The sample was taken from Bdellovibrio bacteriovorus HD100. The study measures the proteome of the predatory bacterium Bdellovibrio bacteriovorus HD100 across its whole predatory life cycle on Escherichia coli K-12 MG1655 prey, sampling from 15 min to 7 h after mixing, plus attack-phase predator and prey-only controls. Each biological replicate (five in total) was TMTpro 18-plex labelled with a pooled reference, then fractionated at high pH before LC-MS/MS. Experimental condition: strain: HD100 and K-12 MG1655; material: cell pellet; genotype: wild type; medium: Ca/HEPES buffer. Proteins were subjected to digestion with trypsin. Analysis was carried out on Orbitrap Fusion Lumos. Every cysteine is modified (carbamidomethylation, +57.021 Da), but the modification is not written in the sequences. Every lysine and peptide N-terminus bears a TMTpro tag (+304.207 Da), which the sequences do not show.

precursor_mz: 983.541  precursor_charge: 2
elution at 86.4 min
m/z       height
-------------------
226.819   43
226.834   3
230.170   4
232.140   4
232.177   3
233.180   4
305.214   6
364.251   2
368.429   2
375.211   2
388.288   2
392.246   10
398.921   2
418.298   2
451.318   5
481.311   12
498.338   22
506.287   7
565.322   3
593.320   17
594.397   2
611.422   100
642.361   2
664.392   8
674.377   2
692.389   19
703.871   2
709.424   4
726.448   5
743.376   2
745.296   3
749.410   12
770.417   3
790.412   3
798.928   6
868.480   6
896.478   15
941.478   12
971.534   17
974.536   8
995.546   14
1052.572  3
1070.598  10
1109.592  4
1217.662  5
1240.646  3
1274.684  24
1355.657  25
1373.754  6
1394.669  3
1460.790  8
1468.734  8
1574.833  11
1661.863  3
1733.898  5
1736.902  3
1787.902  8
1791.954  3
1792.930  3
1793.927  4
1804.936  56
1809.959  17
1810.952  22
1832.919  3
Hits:
* SNSVGFVGGMDIPLIR (prob. 99%)
Molecular formula: C81[13C]7H145N21[15N]2O25S
Explained intensity: 62%
Bond coverage: 13 of 15
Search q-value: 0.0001
Precursor neutral mass: 1965.067 Da
Interpreted peaks: y4 498.338, y5 +I 611.422, y6 +D 726.448, y9 +GGM 971.534, y10 +V 1070.598, y11 +F 1217.662, y12 +G 1274.684, y13 +V 1373.754, y14 +S 1460.790, y15 +N 1574.833, b1 +S 392.246, b2 +N 506.287, b3 +S 593.320, b4 +V 692.389, b5 +G 749.410, b6 +F 896.478, b7 +V 995.546, b8 +G 1052.572, b9 +G 1109.592, b11 +MD 1355.657, b12 +I 1468.734, b15 +PLI 1791.954, y4-NH3 481.311, y5-NH3 594.397, y6-NH3 709.424, b4-H2O 674.377, b14-NH3 1661.863, a1 364.251, a3 565.322, a4 664.392, a6 868.480, prec-H2O²⁺ 974.536, tag ion 305.214